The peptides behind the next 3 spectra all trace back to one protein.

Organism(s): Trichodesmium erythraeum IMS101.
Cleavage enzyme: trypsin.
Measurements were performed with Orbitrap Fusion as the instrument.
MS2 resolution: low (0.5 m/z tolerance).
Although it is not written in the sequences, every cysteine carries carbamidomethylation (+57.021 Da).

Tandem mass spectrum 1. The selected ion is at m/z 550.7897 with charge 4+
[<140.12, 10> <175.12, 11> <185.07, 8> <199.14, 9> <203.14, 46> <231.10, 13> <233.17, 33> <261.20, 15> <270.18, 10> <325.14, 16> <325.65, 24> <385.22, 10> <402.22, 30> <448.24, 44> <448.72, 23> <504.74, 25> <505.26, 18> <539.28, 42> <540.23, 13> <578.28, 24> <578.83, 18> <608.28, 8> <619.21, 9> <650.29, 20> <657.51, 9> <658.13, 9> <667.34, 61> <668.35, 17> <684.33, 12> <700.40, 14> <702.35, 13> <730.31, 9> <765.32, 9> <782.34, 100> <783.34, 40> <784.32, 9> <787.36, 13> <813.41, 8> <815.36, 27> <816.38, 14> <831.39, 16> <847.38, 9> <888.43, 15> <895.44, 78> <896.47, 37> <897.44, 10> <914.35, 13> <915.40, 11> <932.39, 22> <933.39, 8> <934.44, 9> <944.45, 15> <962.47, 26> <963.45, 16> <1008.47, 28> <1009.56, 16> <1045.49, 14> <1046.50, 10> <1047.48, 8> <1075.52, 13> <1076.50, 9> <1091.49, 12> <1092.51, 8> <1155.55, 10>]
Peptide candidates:
1. TEDLRDTTLFLLDQHNLR - firm, 99%
Explained peaks: 175.12: y1, 203.14: a2, 231.10: b2, 270.18: y2-H2O or y4(2+), 385.22: y3-NH3, 402.22: y3, 448.24: y7(2+), 504.74: y8(2+), 539.28: y4, 540.23: y4 M+1, 578.28: y9(2+), 650.29: y5-NH3, 667.34: y5, 668.35: y5 M+1, 702.35: a6, 730.31: b6, 765.32: y6-NH3, 782.34: y6, 783.34: y6 M+1, 831.39: b7 or b14(2+), 895.44: y7, 896.47: y7 M+1, 914.35: b8-H2O, 932.39: b8, 933.39: b8 M+1, 1008.47: y8, 1009.56: y8 M+1, 1045.49: b9, 1046.50: b9 M+1, 1155.55: y9

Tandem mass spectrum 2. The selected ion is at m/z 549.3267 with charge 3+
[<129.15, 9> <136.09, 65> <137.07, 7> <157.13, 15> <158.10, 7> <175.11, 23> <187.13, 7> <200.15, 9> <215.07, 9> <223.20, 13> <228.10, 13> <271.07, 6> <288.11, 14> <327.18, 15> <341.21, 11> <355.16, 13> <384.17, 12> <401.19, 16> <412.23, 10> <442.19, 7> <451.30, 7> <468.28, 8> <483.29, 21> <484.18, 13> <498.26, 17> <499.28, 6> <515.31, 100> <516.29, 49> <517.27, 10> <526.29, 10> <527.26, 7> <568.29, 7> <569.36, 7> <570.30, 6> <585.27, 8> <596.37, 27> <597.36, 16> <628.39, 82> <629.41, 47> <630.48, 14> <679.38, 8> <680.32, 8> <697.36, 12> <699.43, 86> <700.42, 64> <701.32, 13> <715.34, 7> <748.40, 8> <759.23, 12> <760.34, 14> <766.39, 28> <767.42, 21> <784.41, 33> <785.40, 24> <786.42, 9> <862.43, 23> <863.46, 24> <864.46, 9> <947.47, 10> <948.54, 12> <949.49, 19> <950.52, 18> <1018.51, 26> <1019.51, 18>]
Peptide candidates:
1. KPSGLLTSYAINLLR - firm, 99%
Explained peaks: 136.09: imm. Y, 157.13: y1-H2O or b3(2+), 175.11: y1, 271.07: y2-NH3, 288.11: y2, 401.19: y3, 483.29: b5, 498.26: y4-NH3, 499.28: y4-NH3 M+1, 515.31: y4, 526.29: y9(2+), 568.29: a6, 596.37: b6, 628.39: y5, 679.38: b7-H2O, 697.36: b7, 699.43: y6, 766.39: b8-H2O, 784.41: b8, 862.43: y7, 947.47: b9, 949.49: y8, 1018.51: b10, 1019.51: b10 M+1

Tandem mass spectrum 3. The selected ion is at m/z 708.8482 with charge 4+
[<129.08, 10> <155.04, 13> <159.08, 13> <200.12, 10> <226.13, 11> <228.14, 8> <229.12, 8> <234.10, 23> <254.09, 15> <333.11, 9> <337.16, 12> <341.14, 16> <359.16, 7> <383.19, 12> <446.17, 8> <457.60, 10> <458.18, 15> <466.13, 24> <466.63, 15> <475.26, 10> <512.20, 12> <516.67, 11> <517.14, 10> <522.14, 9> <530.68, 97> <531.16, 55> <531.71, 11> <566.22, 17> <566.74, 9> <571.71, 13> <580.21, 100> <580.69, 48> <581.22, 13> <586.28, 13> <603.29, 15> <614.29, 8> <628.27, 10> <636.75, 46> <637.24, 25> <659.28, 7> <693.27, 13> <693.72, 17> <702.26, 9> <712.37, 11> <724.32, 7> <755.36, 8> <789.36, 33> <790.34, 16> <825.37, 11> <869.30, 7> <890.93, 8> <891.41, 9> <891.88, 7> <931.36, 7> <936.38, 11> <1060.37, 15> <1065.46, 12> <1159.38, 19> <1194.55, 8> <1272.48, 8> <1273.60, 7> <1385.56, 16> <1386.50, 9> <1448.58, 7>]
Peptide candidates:
1. HNGHQQNDEVLLPGVEEFWQQISK - firm, 99%
Explained peaks: 129.08: y1-H2O, 155.04: b3(2+), 159.08: imm. W, 234.10: y2, 446.17: b4, 458.18: y4-NH3, 466.13: b8(2+), 475.26: y4, 530.68: b9(2+), 580.21: b10(2+), 586.28: y5-NH3, 603.29: y5, 636.75: b11(2+), 693.72: b12(2+), 702.26: b6, 724.32: y12(2+), 789.36: y6, 790.34: y6 M+1, 931.36: b8, 936.38: y7, 1060.37: b9, 1065.46: y8, 1159.38: b10, 1194.55: y9, 1272.48: b11, 1273.60: b11 M+1, 1385.56: b12, 1386.50: b12 M+1

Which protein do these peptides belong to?
FCP1 homology domain-containing protein (Tery_3107, Q10ZT4).

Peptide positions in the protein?
HNGHQQNDEVLLPGVEEFWQQISK (24-47), TEDLRDTTLFLLDQHNLR (58-75), KPSGLLTSYAINLLR (95-109).

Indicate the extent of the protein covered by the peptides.
The coverage comes to 57 of 124 residues, or 46%.